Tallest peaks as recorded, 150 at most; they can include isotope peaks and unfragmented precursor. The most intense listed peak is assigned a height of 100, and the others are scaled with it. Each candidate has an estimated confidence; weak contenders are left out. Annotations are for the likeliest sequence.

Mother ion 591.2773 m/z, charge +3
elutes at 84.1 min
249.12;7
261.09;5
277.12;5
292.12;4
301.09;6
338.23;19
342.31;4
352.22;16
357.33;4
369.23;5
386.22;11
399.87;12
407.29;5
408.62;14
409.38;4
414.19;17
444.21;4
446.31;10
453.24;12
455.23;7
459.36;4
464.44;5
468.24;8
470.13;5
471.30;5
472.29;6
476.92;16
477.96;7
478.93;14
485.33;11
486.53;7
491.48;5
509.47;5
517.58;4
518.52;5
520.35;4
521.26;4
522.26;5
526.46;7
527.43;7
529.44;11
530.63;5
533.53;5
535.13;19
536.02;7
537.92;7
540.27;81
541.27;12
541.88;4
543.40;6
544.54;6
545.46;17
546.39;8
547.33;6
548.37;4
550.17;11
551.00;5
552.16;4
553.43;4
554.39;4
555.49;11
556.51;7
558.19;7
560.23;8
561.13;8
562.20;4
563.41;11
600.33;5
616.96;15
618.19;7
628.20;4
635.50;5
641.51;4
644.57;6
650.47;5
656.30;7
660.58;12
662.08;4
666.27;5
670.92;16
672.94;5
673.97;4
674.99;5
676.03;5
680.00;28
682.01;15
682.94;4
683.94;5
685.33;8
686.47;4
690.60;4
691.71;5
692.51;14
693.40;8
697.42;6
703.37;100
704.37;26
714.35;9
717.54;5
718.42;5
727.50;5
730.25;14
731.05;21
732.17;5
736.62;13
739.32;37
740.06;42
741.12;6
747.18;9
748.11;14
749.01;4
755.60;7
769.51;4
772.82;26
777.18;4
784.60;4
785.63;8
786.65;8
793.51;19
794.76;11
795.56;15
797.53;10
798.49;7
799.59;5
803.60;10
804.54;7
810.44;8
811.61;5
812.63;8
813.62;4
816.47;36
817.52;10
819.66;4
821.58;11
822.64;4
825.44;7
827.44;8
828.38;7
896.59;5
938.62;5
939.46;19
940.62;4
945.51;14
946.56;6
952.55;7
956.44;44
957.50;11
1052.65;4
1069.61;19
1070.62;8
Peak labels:
- b3, 301.09
- y2, 338.23
- y5^2+, 352.22
- a4, 386.22
- b4 or b8^2+, 414.19
- y3, 453.24
- b5-NH3, 468.24
- b9^2+, 478.93
- b5, 485.33
- y4, 540.27
- y4 M+1, 541.27
- b6, 600.33
- b11^2+, 616.96
- b12^2+, 660.58
- y11^2+, 680.00
- y5-H2O, 685.33
- y5-H2O M+1, 686.47
- y5, 703.37
- y5 M+1, 704.37
- b7, 714.35
- y12^2+, 736.62
- y13^2+, 793.51
- y6, 816.47
- y6 M+1, 817.52
- b8, 827.44
- y7, 945.51
- y7 M+1, 946.56
- b9, 956.44
- b9 M+1, 957.50
- b10, 1069.61
- b10 M+1, 1070.62
Sequence: DANLADNLEIYSDYR, 99%
Molecular formula: C76H114N20O29
Precursor error: +2.3 ppm
Explained intensity: 39%
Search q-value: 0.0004
Species: Mesomycoplasma hyopneumoniae
Observed mass: 1770.810 Da
Order not shown by the fragments: D1-A2, Y14-R15

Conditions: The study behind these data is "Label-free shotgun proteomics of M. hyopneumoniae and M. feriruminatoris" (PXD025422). Species in the dataset: Mesomycoplasma hyopneumoniae 232 and Mycoplasma feriruminatoris. Sample details: strain: 232; material: cells; medium: Hayflick medium without glucose with 0.5% sodium pyruvate; time: 48 h growth. Proteins were subjected to digestion with trypsin. The spectra come from LTQ Orbitrap Velos, and fragmentation was by CID. Low-resolution MS/MS; allow 0.5 m/z on fragment masses.